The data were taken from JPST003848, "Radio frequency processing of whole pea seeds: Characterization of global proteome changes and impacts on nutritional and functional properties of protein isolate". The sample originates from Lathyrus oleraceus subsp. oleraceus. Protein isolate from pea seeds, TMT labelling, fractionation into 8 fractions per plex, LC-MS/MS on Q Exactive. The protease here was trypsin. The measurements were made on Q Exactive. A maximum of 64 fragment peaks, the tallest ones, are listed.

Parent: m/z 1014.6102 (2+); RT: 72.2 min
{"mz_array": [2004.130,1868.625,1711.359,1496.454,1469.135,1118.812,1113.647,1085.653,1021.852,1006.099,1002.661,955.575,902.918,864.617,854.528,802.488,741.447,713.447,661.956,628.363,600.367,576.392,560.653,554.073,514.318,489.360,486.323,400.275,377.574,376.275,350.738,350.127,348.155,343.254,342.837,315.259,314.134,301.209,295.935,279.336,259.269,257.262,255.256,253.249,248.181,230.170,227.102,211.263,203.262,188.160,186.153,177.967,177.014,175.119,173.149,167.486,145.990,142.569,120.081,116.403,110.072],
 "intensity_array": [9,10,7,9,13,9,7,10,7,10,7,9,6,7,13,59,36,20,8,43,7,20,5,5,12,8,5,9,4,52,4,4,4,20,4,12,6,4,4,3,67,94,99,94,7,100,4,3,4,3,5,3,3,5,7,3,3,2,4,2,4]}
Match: [+229.1629]-LGNNLLTGTIPESIK[+229.1629] (prob. 99%)
Elemental formula: C85[13C]8H160N20[15N]2O27; Monoisotopic mass: 2027.2032 Da; Precursor error: +1.3 ppm; Intensity explained: 45%; Source protein: Leucine-rich repeat-containing N-terminal plant-type domain-containing protein (KIW84_056461, A0A9D5AJQ2); Residues the ladder does not order: G8-T9, P11-E12
Marked peaks:
intact tag	230.170
int PES	314.134
a1	315.259
b1	343.254
y1	376.275
b2	400.275
a3	486.323
y2	489.360
b3	514.318
y3	576.392
a4	600.367
b4	628.363
a5	713.447
b5	741.447
y5	802.488
b6	854.528
b7	955.575
precursor-NH3++	1006.099
a9	1085.653
b9	1113.647